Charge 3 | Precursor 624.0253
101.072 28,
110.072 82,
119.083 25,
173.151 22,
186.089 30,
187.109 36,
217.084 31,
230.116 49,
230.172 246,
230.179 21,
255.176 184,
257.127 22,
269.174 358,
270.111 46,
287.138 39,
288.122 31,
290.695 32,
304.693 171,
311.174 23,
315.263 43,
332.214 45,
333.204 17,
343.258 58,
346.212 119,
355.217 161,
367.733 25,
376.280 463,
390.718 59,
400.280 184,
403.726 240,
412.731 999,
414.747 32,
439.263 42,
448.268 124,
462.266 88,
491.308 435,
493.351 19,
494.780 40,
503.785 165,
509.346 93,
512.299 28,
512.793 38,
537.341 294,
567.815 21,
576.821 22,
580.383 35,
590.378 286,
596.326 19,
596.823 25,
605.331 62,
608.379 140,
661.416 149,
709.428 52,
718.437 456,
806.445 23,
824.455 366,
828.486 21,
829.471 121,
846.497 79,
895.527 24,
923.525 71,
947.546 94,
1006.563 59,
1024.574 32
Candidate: [+229.1629]-IGHATDVTQGAVDK[+229.1629]
Conf.: 0.99
Mass error: +9.6 ppm; Backbone bonds with an ion: 13 of 13; Protein match: Methyl-accepting chemotaxis sensory transducer (Dhaf_1610, B8FPD3); Location: 367-380
Annotated peaks: 376.280 -> y1; 491.308 -> y2; 590.378 -> y3; 661.416 -> y4; 718.437 -> y5; 846.497 -> y6; 947.546 -> y7; 343.258 -> b1; 400.280 -> b2; 537.341 -> b3; 269.174 -> b3^2; 608.379 -> b4; 304.693 -> b4^2; 709.428 -> b5; 355.217 -> b5^2; 824.455 -> b6; 412.731 -> b6^2; 923.525 -> b7; 462.266 -> b7^2; 1024.574 -> b8; 512.793 -> b8^2; 576.821 -> b9^2; 605.331 -> b10^2; 828.486 -> y6-H2O; 829.471 -> y6-NH3; 414.747 -> y6-H2O^2; 346.212 -> b5-H2O^2; 806.445 -> b6-H2O; 403.726 -> b6-H2O^2; 1006.563 -> b8-H2O; 503.785 -> b8-H2O^2; 567.815 -> b9-H2O^2; 596.326 -> b10-H2O^2; 596.823 -> b10-NH3^2; 315.263 -> a1; 509.346 -> a3; 580.383 -> a4; 895.527 -> a7; 186.089 -> internal QG; 217.084 -> internal TD; 230.116 -> internal TQ; 257.127 -> internal QGA; 270.111 -> internal ATD-H2O; 287.138 -> internal TQG; 288.122 -> internal ATD; 101.072 -> imm(Q); 110.072 -> imm(H); 230.172 -> whole tag

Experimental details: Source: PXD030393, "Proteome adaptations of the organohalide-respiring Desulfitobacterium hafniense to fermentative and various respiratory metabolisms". Sampled organism(s): Desulfitobacterium hafniense DCB-2. Conditions of this sample: strain: DCB-2; material: cells; extract: OFF-Gel peptide fraction; fraction: 04. The protein sample was treated with trypsin for digestion. Spectra were recorded on Orbitrap Fusion Lumos using HCD fragmentation.